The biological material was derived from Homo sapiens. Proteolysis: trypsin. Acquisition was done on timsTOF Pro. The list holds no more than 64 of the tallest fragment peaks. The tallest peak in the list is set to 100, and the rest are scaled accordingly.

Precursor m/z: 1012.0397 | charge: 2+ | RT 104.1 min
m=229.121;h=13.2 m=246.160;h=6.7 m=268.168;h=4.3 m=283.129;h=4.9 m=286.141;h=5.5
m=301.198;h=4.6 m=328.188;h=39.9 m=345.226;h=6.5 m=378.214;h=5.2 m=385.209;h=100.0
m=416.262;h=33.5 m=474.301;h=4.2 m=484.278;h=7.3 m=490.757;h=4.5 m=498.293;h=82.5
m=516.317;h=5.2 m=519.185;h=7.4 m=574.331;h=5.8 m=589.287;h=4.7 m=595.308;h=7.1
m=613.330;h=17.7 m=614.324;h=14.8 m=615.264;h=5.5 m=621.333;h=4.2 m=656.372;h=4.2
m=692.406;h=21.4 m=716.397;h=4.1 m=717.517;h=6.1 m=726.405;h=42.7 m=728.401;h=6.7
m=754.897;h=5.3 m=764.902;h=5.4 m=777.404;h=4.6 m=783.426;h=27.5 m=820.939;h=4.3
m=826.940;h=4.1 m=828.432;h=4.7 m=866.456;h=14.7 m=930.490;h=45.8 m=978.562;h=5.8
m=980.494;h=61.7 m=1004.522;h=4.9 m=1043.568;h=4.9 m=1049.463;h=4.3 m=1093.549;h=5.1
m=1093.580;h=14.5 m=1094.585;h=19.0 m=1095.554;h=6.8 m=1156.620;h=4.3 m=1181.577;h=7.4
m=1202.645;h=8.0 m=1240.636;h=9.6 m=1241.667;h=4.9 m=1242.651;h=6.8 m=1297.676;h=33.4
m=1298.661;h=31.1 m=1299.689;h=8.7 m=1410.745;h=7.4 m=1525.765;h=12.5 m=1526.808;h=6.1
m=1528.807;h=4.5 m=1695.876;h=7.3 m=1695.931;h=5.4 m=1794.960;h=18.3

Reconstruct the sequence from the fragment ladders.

The precursor ion (m/z 1012.0397, charge 2+) has a neutral mass of 2022.065 Da.

Take water plus a proton (19.018) as the start and read the y series from the C-terminus:
y2 246.160: +227.142 = possibly A + R, or L/I + N, or Q + V
y3 345.226: +99.066 = V
y4 416.262: +71.036 = A
y6 692.406: +276.144 = possibly L/I + Y
y7 866.456: +174.050 = C(+71.04)
y8 980.494: +114.038 = N
y9 1093.580: +113.086 = L/I
y10 1240.636: +147.056 = F
y11 1297.676: +57.040 = G
y12 1410.745: +113.069 = L/I
y13 1525.765: +115.020 = D
y15 1695.876: +170.111 = possibly A + V, or G + L/I
y16 1794.960: +99.084 = V
Gap from the last y ion to MH+: 228.11 = possibly D + L/I, or E + V, or M + P

b series, N-terminal residue first, counted from a proton (1.007):
b2 229.121: +228.114 = possibly D + L/I, or E + V
b3 328.188: +99.067 = V
b4 385.209: +57.021 = G
b5 498.293: +113.084 = L/I
b6 613.330: +115.037 = D
b7 726.405: +113.075 = L/I
b8 783.426: +57.021 = G
b9 930.490: +147.064 = F
b10 1043.568: +113.078 = L/I

Together the steps give [228.114 Da]VGLDLGFLNC(+71.04)[276.144 Da]AV[227.142 Da], with each open stretch written as its mass. L is written for L/I.

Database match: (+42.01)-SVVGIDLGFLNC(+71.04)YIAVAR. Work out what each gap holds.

Gap 228.114 -> (+42.01)-SV (228.111)
Gap 276.144 -> YI (276.147)
Gap 227.142 -> AR (227.138)
Peptide mass: 2022.061 Da (calculated).

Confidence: almost certain, 99%
Assigned peaks: 385.209 -> b4 | 498.293 -> b5 | 980.494 -> y8 | 930.490 -> b9 | 726.405 -> b7 | 328.188 -> b3 | 416.262 -> y4 | 1297.676 -> y11 | 783.426 -> b8 | 692.406 -> y6 | 1094.585 -> y9 M+1 | 1794.960 -> y16 | 613.330 -> b6 | 866.456 -> y7 | 1093.580 -> y9 | 229.121 -> b2 | 1525.765 -> y13 | 1240.636 -> y10 | 1410.745 -> y12 | 1695.876 -> y15 | 595.308 -> b6-H2O | 246.160 -> y2 | 345.226 -> y3 | 286.141 -> internal GID | 754.897 -> y13-NH3++ | 1043.568 -> b10